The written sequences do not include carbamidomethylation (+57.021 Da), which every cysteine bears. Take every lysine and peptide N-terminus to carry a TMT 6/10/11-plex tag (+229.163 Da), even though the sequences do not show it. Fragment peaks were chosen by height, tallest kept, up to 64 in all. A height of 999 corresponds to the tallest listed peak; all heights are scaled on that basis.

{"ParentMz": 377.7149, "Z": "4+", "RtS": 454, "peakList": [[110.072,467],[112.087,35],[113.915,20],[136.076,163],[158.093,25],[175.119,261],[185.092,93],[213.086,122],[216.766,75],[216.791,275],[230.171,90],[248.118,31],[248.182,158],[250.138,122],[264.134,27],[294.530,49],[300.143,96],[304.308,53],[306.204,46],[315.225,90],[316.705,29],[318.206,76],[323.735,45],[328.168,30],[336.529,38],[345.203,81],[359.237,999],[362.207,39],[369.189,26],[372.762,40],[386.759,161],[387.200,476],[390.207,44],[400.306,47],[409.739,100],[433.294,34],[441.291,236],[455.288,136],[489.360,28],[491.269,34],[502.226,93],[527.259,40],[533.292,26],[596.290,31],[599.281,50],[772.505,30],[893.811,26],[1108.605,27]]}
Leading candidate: KAGGHPDPDR
Match confidence: high
Close rivals: n/a
Chemical formula: C59[13C]8H108N18[15N]2O19 | Monoisotopic mass: 1506.8309 Da | Precursor error: -0.2 ppm | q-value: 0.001 | Observed mass: 1506.830 Da | Residues whose order the peaks leave open: K1-G4, P8-D9
Fragment matches:
- 110.072: imm H
- 112.087: imm R-NH3
- 158.093: y1-NH3
- 175.119: y1
- 230.171: cleaved tag
- 300.143: y5(2+)
- 369.189: y3-H2O
- 386.759: b4(2+)
- 387.200: y3
- 455.288: b5(2+)
- 502.226: y4
- 599.281: y5
- 772.505: b4

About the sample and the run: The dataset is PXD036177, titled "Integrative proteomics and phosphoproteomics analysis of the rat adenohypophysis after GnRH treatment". The sample material stems from Rattus norvegicus. Sample conditions: material: adenohypophysis; multiplexed conditions: negative control and GnRH (gonadorelin) treated. The protease here was trypsin. The spectra come from Q Exactive HF, and fragmentation was by HCD.